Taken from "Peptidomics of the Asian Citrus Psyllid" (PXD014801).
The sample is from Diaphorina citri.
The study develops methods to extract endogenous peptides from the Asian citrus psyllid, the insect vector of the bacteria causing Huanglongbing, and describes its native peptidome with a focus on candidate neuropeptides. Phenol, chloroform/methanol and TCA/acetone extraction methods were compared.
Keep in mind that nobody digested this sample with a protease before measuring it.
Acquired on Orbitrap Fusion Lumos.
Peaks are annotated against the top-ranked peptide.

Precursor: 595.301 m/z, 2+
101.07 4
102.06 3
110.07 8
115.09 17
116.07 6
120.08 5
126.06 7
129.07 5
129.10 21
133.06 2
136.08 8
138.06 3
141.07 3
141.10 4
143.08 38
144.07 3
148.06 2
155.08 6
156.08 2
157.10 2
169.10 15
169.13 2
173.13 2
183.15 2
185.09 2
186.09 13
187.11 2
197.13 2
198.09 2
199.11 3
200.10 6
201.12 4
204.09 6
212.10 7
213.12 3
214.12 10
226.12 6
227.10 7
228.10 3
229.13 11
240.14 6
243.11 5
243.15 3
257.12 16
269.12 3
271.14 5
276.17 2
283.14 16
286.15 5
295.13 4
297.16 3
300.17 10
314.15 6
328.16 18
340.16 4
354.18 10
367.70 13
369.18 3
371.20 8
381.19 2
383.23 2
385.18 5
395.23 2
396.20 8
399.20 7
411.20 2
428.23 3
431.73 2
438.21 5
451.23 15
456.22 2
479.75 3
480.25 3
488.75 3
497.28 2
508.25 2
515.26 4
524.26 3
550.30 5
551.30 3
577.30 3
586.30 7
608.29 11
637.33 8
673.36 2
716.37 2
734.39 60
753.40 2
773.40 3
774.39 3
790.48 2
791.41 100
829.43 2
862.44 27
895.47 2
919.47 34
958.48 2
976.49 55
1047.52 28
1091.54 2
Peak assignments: 148.06 is y1, 295.13 is y2, 451.23 is y3, 550.30 is y4, 637.33 is y5, 734.39 is y6, 367.70 is y6^2, 791.41 is y7, 862.44 is y8, 431.73 is y8^2, 919.47 is y9, 976.49 is y10, 488.75 is y10^2, 1047.52 is y11, 524.26 is y11^2, 143.08 is b2, 214.12 is b3, 271.14 is b4, 328.16 is b5, 399.20 is b6, 456.22 is b7, 895.47 is b11, 716.37 is y6-H2O, 773.40 is y7-H2O, 774.39 is y7-NH3, 958.48 is y10-H2O, 479.75 is y10-H2O^2, 515.26 is y11-H2O^2, 381.19 is b6-H2O, 438.21 is b7-H2O, 115.09 is a2, 243.15 is a4, 300.17 is a5, 371.20 is a6, 428.23 is a7, 586.30 is precursor-H2O^2, 101.07 is int(AG-CO), 129.07 is int(AG), 155.08 is int(GP), 157.10 is int(PS-CO), 169.10 is int(SV-H2O), 185.09 is int(PS), 186.09 is int(AGG), 187.11 is int(SV), 200.10 is int(AAG), 226.12 is int(AGP), 243.11 is int(GGAG), 257.12 is int(AAGG), 283.14 is int(GAGP), 102.06 is immonium E, 120.08 is immonium F, 480.25 is y10-H2O^2 isotope
Best match: AAAGGAGPSVRFE 99%
PTMs: none
Share of listed intensity explained: 75%
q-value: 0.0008
Organism: Diaphorina citri
Measured neutral mass: 1188.587 Da
Stretches of unproven order: none